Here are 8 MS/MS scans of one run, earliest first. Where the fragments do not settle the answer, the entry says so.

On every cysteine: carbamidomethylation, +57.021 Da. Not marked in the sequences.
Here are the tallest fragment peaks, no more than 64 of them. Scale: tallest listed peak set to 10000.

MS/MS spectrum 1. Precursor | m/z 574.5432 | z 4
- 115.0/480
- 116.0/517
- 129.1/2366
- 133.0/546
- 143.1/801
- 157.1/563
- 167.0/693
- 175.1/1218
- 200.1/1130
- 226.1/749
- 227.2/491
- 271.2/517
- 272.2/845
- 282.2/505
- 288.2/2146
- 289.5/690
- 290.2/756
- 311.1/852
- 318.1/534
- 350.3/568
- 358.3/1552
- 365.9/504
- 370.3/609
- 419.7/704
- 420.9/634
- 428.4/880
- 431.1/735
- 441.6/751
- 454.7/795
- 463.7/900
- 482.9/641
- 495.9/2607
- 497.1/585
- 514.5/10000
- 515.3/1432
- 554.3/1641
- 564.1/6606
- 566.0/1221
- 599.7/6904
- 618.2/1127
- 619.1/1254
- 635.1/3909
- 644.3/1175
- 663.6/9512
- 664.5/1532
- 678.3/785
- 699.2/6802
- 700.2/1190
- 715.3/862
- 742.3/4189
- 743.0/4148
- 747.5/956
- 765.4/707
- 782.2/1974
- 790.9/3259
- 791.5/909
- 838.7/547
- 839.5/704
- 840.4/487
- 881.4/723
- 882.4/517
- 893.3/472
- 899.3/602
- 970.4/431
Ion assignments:
157.1	y1-H2O
175.1	y1
200.1	b2
271.2	y2-NH3
288.2	y2
311.1	b3-H2O
350.3	y6 2+
358.3	b6 2+
428.4	y7 2+
463.7	y8 2+
514.5	y9 2+ or b10 2+
564.1	y10 2+
599.7	y11 2+
618.2	b5
635.1	y12 2+ or b13 2+
663.6	y13 2+
699.2	y6 or y14 2+
715.3	b6
742.3	y15 2+ or y21 3+
790.9	y16 2+
839.5	y17 2+
881.4	b8-H2O
899.3	b8
970.4	b9
Possible peptides:
1. AKECEPPSAGAAVTARPGQEIR, 0.99

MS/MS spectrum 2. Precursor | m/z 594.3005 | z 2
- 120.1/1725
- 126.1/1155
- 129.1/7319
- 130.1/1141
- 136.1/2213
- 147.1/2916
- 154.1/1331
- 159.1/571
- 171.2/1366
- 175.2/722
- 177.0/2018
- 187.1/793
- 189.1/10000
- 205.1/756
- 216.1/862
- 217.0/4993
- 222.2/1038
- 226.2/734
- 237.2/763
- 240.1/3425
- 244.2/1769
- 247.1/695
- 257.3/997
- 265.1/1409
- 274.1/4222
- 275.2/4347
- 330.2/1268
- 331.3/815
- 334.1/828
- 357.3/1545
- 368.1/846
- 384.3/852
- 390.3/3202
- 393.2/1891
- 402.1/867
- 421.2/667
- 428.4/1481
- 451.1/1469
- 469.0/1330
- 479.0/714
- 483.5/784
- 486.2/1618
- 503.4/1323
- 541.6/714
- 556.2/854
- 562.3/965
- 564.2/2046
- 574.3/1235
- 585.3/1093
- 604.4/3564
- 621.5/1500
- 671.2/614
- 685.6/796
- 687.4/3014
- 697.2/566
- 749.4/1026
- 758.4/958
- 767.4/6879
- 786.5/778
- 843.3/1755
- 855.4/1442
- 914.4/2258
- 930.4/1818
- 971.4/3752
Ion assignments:
120.1	imm F
129.1	y1-H2O
136.1	imm Y
147.1	y1
189.1	a2
217.0	b2
274.1	b3
275.2	y2
384.3	y6 2+
390.3	y3
393.2	a4
421.2	b4
503.4	y4
556.2	a5
585.3	precursor-H2O 2+
604.4	y5
749.4	y6-H2O
767.4	y6
914.4	y7
971.4	y8
Possible peptides:
1. SEGFYTIDKK, 0.99

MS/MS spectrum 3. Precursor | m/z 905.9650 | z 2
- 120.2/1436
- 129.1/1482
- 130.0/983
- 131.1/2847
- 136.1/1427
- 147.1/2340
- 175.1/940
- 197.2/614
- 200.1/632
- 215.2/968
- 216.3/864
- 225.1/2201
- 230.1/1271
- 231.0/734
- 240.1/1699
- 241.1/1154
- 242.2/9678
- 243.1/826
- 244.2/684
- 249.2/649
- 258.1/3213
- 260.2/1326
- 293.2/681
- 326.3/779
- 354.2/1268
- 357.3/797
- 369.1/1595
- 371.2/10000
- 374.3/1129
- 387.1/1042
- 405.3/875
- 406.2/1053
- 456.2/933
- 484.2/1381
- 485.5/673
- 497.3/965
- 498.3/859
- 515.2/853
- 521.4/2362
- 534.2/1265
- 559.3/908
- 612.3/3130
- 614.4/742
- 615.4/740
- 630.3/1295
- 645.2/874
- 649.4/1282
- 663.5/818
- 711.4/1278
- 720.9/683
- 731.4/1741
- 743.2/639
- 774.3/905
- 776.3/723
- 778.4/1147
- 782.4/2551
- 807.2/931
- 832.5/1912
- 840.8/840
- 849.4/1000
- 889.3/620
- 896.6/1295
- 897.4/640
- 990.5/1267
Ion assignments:
120.2	imm F
129.1	y1-H2O
136.1	imm Y
147.1	y1
225.1	b2-NH3
242.2	b2
260.2	y2
354.2	b3-NH3
357.3	y3-NH3
371.2	b3
374.3	y3
456.2	a4
484.2	b4
521.4	y4
630.3	b5-NH3
649.4	y5
720.9	y11 2+
778.4	y6
849.4	y13 2+
Possible peptides:
1. IQEIYEKEEQFNIK, 0.99

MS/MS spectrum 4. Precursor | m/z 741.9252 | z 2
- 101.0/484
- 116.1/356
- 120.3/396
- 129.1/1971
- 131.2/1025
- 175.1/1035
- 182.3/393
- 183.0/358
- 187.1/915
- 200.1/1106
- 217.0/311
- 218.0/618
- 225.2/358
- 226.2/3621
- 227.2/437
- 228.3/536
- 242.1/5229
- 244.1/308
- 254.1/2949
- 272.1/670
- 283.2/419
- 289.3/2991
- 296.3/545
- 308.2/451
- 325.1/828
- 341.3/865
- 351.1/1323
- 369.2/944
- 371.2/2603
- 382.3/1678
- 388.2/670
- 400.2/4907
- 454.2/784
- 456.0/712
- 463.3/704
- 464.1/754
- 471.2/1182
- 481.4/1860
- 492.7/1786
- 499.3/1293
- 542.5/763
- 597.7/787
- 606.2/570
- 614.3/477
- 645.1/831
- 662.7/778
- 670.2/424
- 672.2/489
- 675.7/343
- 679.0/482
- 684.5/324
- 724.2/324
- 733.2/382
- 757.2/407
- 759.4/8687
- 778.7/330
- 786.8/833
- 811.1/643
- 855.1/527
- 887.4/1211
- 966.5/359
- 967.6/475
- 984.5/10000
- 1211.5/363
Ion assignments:
131.2	a2
175.1	y1
244.1	a3
254.1	b3-H2O
272.1	b3
371.2	y3
382.3	b4-H2O
400.2	b4
471.2	a5
481.4	b5-H2O
492.7	y9 2+
499.3	b5
542.5	y10 2+
606.2	y11 2+
759.4	y7
887.4	y8
966.5	y9-H2O
967.6	y9-NH3
984.5	y9
Possible peptides:
1. GTLQVPKPFSGPVR, 0.99

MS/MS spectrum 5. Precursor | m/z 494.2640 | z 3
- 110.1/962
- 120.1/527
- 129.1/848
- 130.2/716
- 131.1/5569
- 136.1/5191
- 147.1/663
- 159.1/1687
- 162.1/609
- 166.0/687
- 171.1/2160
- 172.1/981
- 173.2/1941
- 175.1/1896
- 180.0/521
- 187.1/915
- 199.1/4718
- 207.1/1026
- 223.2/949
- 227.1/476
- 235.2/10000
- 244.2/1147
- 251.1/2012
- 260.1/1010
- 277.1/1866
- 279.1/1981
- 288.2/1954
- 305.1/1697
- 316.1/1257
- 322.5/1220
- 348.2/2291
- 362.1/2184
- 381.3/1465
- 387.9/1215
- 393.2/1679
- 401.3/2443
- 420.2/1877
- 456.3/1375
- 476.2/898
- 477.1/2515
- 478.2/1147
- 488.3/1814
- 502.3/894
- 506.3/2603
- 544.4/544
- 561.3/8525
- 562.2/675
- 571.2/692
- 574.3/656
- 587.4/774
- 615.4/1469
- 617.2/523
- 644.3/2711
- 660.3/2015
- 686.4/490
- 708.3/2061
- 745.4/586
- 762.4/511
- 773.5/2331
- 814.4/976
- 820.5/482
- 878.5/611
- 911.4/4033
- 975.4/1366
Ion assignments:
110.1	imm H
131.1	a2
159.1	b2
175.1	y1
288.2	y2
393.2	b4
401.3	y3
506.3	b5
544.4	y4-NH3
561.3	y4
562.2	y4 13C
660.3	b7
708.3	y5
773.5	b8
878.5	y7
975.4	y8
Possible peptides:
1. SAPHLPGLM(ox)CLLR, 0.99

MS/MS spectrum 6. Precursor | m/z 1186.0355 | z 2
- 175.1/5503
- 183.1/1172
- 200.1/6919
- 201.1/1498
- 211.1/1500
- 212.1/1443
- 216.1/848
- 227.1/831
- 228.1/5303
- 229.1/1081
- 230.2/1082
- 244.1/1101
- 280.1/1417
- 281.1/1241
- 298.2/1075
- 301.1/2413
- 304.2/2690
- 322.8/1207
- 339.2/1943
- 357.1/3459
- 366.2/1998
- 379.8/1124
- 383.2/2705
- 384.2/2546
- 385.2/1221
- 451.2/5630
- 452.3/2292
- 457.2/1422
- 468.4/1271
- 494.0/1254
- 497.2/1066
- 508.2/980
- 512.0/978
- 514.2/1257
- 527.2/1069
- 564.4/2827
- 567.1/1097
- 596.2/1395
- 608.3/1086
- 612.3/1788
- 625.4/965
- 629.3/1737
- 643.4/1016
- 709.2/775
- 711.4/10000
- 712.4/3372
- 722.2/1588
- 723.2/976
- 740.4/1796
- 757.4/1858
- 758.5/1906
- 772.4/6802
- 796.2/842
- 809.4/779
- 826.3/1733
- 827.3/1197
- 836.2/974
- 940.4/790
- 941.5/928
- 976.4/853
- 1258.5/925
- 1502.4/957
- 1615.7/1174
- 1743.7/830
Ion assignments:
175.1	y1
200.1	a2
211.1	b2-NH3
228.1	b2
304.2	y2
339.2	b3-H2O
357.1	b3
451.2	y3
452.3	y3 13C
564.4	y4
612.3	b6-NH3
629.3	b6
711.4	y5
712.4	y5 13C
740.4	b7-NH3
757.4	b7
809.4	y6-NH3
826.3	y6
827.3	y6 13C
940.4	y7
1258.5	y10
Possible peptides:
1. NLEGNTQLNEASCNDFLFER, 0.99

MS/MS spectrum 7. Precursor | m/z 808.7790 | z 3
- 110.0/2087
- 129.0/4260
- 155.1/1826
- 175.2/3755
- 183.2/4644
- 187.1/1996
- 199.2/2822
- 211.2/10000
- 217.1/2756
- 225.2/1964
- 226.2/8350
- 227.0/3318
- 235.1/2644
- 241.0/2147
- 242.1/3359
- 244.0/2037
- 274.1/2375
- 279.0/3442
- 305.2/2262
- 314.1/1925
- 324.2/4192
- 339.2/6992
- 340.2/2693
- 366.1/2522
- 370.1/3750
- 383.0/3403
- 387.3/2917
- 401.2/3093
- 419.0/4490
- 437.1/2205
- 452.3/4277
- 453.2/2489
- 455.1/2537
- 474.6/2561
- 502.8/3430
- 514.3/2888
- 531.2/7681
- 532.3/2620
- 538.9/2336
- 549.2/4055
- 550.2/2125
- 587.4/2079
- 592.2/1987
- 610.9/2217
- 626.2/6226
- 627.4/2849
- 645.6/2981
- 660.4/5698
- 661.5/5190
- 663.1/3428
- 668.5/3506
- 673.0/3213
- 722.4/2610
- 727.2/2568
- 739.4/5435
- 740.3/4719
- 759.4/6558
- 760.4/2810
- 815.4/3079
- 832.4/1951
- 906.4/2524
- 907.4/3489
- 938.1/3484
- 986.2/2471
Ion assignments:
175.2	y1
225.2	b2-H2O
274.1	y2
370.1	b7 2+
387.3	y3
401.2	b4
514.3	y5-NH3
531.2	y5
532.3	y5 13C
626.2	b6
627.4	b6 13C
660.4	y6
722.4	b7-NH3
739.4	b7
759.4	y7
760.4	y7 13C
906.4	y8
Possible peptides:
1. KNSAPQLPLLQSSGPFVEGSIVR, 0.99

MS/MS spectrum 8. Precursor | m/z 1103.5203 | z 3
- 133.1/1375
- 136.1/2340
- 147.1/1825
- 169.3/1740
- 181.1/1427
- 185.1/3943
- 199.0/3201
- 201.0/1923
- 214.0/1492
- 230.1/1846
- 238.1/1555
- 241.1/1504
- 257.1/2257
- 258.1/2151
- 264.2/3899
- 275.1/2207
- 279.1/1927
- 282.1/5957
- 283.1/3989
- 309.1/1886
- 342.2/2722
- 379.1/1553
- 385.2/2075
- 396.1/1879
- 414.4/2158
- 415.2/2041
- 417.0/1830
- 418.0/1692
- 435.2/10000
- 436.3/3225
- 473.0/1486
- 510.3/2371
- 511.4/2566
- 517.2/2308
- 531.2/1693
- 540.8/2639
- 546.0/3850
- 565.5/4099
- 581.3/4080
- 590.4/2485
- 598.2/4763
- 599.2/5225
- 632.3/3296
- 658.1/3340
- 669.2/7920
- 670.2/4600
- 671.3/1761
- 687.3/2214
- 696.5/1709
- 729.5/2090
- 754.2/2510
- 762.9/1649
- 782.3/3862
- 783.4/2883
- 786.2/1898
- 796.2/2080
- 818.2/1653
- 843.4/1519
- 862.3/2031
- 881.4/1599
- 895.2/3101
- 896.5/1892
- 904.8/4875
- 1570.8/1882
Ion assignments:
136.1	imm Y
147.1	y1
257.1	y2-H2O
275.1	y2
435.2	y3
436.3	y3 13C
590.4	b11 2+
598.2	y4
669.2	y5
782.3	y6
786.2	b14 2+
881.4	b7
895.2	y7
1570.8	b14
Possible peptides:
1. YMSRPVM(ox)SGPGLYDPTTIMNADILAYCQK, 0.50
2. YM(ox)SRPVMSGPGLYDPTTIMNADILAYCQK, 0.40

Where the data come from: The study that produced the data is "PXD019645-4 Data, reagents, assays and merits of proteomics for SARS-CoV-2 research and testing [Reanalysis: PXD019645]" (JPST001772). Cell lysates digested, fractionated, analysed by LC-MS/MS on an Orbitrap Fusion Lumos. The peptides result from digestion with trypsin. Acquired on Orbitrap Fusion Lumos. Expect fragment mass errors of up to 0.5 m/z.